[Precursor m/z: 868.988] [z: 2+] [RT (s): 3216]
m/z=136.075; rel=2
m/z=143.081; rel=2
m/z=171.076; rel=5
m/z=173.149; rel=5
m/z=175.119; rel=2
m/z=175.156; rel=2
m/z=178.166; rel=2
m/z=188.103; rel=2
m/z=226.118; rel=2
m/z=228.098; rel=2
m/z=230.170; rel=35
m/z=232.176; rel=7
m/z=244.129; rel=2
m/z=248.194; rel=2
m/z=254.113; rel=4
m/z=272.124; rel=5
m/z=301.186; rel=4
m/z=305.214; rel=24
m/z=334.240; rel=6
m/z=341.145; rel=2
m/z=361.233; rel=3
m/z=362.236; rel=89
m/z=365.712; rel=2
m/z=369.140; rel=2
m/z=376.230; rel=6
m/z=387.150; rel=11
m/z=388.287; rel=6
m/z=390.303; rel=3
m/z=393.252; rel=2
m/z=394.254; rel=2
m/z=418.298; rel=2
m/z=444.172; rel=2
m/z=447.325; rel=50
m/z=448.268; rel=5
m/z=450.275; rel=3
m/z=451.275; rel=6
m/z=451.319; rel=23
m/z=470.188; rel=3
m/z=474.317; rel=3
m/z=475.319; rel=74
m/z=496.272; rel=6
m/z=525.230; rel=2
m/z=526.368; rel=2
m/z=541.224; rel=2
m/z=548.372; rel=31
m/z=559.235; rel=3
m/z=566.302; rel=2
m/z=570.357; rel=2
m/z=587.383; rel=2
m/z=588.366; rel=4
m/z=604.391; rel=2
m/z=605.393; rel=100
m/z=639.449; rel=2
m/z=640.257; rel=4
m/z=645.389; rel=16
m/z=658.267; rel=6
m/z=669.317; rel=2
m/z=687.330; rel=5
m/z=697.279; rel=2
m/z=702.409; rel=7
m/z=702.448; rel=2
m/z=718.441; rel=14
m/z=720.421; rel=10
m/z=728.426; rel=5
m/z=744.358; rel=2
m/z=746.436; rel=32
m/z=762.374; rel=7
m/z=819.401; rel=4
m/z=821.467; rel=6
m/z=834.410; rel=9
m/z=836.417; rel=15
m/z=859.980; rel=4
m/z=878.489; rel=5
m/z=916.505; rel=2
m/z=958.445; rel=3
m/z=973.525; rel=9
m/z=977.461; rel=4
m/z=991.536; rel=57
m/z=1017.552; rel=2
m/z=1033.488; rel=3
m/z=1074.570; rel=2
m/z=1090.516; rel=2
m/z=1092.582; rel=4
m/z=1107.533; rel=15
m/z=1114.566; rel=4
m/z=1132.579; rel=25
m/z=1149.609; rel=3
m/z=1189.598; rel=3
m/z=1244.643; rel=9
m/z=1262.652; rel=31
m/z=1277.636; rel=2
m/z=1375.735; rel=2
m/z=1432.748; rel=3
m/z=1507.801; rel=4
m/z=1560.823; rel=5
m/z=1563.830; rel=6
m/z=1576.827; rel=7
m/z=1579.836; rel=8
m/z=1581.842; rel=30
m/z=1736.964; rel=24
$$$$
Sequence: [TMTpro]-GLP[Oxidation]GTP[Oxidation]GTDGPK[TMTpro], probability 0.90
Elemental formula: C63[13C]14H127N15[15N]4O25; Share of listed intensity explained: 72%; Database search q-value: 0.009; Taxon: Mus musculus; Residues whose order the peaks leave open: none
Matched peaks: [(143.081, "internal P[Oxidation]G-CO"), (171.076, "internal P[Oxidation]G"), (254.113, "internal P[Oxidation]GT-H2O"), (272.124, "internal P[Oxidation]GT"), (305.214, "intact tag"), (334.240, "a1"), (362.236, "b1"), (387.150, "internal P[Oxidation]GTD"), (444.172, "internal P[Oxidation]GTDG"), (447.325, "a2"), (451.319, "y1"), (475.319, "b2"), (496.272, "y7++"), (541.224, "internal P[Oxidation]GTDGP"), (548.372, "y2"), (566.302, "y9-H2O++"), (570.357, "b3-H2O"), (587.383, "y3-H2O"), (588.366, "b3"), (605.393, "y3"), (645.389, "b4"), (702.409, "y4-H2O"), (718.441, "a5"), (720.421, "y4"), (728.426, "b5-H2O"), (746.436, "b5"), (821.467, "y5"), (859.980, "prec-H2O++"), (878.489, "y6"), (916.505, "b7"), (973.525, "y7-H2O"), (991.536, "y7"), (1017.552, "b8"), (1074.570, "y8-H2O"), (1092.582, "y8"), (1114.566, "b9-H2O"), (1132.579, "b9"), (1149.609, "y9"), (1189.598, "b10"), (1244.643, "y10-H2O"), (1262.652, "y10"), (1375.735, "y11"), (1736.964, "prec")]

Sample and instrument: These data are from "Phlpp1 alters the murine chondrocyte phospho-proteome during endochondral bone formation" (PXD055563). The sample originates from Mus musculus. Sample details: material: chondrocytes; extract: total protein (unenriched); fraction: 05. For digestion, trypsin was used. Mass spectrometer used: Orbitrap Fusion Lumos.